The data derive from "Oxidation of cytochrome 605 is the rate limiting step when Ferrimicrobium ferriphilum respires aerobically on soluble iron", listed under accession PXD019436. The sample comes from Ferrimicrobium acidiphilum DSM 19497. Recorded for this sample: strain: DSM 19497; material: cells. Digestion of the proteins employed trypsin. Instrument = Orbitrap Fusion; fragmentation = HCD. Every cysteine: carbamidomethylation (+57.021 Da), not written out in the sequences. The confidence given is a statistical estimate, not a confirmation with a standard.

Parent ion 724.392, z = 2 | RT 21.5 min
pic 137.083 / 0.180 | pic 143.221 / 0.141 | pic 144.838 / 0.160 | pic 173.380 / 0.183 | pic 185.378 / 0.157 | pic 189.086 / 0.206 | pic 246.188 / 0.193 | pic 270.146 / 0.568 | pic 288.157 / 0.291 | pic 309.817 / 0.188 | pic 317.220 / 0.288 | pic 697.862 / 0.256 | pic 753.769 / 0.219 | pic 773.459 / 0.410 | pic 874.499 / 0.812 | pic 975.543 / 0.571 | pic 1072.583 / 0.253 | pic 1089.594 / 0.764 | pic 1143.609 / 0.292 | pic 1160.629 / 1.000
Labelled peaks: 189.086 (b2), 270.146 (b3-H2O), 288.157 (b3), 317.220 (y3), 773.459 (y8), 874.499 (y9), 975.543 (y10), 1072.583 (y11-NH3), 1089.594 (y11), 1143.609 (y12-NH3), 1160.629 (y12)
Likeliest peptide: TSVANTTGTQAVAVK
Confidence: 0.99
Modified residues: none
Formula: C60H106N18O23
Share of listed intensity explained: 76%
Bonds covered: 7 of 14
Organism: Ferrimicrobium acidiphilum
Observed mass: 1446.769 Da
Cleavage: one end was not made by the enzyme
Residues whose order the peaks leave open: T1-S2, G8-V12, A13-K15